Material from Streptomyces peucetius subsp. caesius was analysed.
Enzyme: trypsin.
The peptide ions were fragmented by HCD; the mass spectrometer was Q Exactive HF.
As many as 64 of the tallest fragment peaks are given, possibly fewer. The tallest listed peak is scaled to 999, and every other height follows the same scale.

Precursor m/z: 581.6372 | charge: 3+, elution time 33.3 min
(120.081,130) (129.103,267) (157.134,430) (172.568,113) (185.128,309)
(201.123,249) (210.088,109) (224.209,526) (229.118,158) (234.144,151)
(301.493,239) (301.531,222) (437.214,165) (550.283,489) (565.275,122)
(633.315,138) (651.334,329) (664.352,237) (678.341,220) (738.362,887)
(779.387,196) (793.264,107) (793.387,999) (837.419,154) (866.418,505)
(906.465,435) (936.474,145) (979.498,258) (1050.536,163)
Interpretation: GLHEAGVELVSTGSTASK
Confidence: 99%
Not ruled out: n/a
Formula: C73H123N21O28 | Calculated monoisotopic mass: 1741.8846 Da | Precursor mass error: +2.9 ppm | Bond coverage: 9 of 17 | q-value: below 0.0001 | From protein: Bifunctional purine biosynthesis protein PurH (purH, A0ABY6IB58) | Taxon: Streptomyces peucetius | Stretches of unproven order: G1-E4, A5-G6, G13-A16, S17-K18
Explained peaks:
ion	m/z
y2	234.144
y6	550.283
y7	651.334
y8	738.362
y9	837.419
b4	437.214
b6	565.275
b7	664.352
b8	793.387
b9	906.465
y1-H2O	129.103
y7-H2O	633.315
VE-CO internal	201.123
VE internal	229.118